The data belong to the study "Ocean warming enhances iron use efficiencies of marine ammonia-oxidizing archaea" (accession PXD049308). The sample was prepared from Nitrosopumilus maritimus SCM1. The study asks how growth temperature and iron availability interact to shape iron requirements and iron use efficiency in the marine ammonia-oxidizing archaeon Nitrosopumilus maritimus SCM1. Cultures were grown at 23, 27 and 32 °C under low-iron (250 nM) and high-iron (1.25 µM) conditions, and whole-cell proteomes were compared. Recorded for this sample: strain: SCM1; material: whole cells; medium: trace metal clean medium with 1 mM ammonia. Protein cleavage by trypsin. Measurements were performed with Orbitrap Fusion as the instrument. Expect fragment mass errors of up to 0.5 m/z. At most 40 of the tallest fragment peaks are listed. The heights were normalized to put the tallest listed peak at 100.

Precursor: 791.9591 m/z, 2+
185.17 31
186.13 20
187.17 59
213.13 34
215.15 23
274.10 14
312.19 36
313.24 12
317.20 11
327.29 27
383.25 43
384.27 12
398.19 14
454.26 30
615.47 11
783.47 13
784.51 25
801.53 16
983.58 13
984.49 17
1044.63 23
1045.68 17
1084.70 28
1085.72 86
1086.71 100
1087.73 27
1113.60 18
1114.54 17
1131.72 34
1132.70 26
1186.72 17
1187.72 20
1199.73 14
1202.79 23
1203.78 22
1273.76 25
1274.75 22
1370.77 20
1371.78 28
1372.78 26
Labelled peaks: [(1084.70, "y10"), (1370.77, "y13"), (213.13, "b2"), (327.29, "b3"), (398.19, "b4"), (185.17, "a2")]
Proposed peptide: IVNATPLVDLTADLK (0.90)
Elemental formula: C71H123N17O23
Explained intensity: 15%
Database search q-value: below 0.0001
Protein match: Pyridoxal-5'-phosphate-dependent protein beta subunit (Nmar_1517, A9A4V9)
Protein's organism: Nitrosopumilus maritimus
Order not fixed by the main ion series: I1-V2, P6-K15